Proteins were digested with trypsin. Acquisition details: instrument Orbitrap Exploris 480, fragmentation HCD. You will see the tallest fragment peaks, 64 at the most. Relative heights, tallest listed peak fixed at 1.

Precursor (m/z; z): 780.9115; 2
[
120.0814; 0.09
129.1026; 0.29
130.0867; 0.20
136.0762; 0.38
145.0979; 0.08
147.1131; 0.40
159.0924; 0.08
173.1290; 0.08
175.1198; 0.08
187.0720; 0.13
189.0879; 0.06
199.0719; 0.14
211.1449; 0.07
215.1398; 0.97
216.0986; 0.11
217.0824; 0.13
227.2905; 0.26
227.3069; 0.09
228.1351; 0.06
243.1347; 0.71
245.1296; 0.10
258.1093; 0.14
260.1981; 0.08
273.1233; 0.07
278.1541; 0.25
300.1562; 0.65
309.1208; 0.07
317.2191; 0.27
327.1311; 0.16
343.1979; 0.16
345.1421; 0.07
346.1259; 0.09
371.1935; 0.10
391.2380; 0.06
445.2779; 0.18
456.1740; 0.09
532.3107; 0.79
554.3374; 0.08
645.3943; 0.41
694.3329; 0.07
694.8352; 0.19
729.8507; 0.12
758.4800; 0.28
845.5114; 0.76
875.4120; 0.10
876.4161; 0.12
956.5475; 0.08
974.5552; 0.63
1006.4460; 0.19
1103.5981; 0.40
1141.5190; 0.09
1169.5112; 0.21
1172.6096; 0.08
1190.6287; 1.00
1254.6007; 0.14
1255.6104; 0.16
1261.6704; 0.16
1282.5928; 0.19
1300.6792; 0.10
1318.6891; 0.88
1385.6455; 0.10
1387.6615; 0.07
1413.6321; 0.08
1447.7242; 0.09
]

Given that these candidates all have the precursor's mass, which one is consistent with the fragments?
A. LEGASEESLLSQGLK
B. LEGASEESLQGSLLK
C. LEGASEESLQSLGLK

Candidate A. The counts of b and y ions that match are 17 for A, 14 for B and 15 for C.

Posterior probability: 99%
Peak assignments: y1 +K = 147.1131 | y2 +L = 260.1981 | y3 +G = 317.2191 | y4 +Q = 445.2779 | y5 +S = 532.3107 | y6 +L = 645.3943 | y7 +L = 758.4800 | y8 +S = 845.5114 | y9 +E = 974.5552 | y10 +E = 1103.5981 | y11 +S = 1190.6287 | y12 +A = 1261.6704 | y13 +G = 1318.6891 | y14 +E = 1447.7242 | b2 +LE = 243.1347 | b3 +G = 300.1562 | b4 +A = 371.1935 | y1-H2O = 129.1026 | y1-NH3 = 130.0867 | y9-H2O = 956.5475 | y11-H2O = 1172.6096 | y13-H2O = 1300.6792 | a2 = 215.1398 | a4 = 343.1979 | int EG = 187.0720 | int SE-CO = 189.0879 | int SE-H2O = 199.0719 | int SQ = 216.0986 | int SE = 217.0824 | int EGA = 258.1093 | int EGAS = 345.1421 | int SEE = 346.1259